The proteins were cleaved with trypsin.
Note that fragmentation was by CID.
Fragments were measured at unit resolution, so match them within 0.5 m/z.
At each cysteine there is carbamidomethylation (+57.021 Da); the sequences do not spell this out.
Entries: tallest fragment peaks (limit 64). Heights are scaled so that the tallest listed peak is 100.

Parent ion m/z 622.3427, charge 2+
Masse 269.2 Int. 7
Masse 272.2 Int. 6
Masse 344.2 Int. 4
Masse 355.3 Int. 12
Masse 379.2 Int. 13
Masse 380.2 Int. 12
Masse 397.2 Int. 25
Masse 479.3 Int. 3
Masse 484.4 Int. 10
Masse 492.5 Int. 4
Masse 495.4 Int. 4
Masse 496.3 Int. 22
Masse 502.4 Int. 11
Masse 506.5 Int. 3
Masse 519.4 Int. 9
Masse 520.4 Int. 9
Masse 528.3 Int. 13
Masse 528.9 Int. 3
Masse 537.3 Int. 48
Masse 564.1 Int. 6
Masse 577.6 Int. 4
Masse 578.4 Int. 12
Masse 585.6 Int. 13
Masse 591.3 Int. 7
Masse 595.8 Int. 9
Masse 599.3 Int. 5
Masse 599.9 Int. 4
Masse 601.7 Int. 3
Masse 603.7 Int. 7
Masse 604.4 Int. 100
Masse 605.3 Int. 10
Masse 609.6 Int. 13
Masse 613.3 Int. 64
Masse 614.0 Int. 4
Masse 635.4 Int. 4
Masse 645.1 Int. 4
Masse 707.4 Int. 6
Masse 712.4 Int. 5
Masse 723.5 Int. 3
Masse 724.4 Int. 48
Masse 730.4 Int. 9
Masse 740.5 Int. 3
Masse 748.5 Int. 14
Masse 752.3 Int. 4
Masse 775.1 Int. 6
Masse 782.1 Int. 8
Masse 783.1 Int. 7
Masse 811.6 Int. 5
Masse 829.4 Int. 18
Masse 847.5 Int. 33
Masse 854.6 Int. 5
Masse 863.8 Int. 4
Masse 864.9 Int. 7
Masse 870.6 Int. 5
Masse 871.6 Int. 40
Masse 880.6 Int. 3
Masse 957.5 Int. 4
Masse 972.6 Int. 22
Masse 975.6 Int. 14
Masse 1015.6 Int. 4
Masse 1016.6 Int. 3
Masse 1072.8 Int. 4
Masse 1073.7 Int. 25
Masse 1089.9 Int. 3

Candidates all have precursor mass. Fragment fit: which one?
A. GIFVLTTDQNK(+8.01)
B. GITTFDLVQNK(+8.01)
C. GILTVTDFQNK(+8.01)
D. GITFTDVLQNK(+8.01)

GITTFDLVQNK(+8.01), option B.

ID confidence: 99%
Identified fragments:
* 613.3 = precursor-H2O²⁺
* 724.4 = y6
* 537.3 = y9²⁺
* 871.6 = y7
* 847.5 = b8
* 1073.7 = y9
* 397.2 = y3
* 496.3 = y4
* 972.6 = y8
* 829.4 = b8-H2O
* 975.6 = b9
* 748.5 = b7
* 379.2 = y3-H2O
* 609.6 = y5
* 355.3 = b4-H2O
* 502.4 = b5-H2O
* 730.4 = b7-H2O
* 520.4 = b5
* 269.2 = y2
* 272.2 = b3
* 635.4 = b6
* 957.5 = b9-H2O
* 479.3 = y4-NH3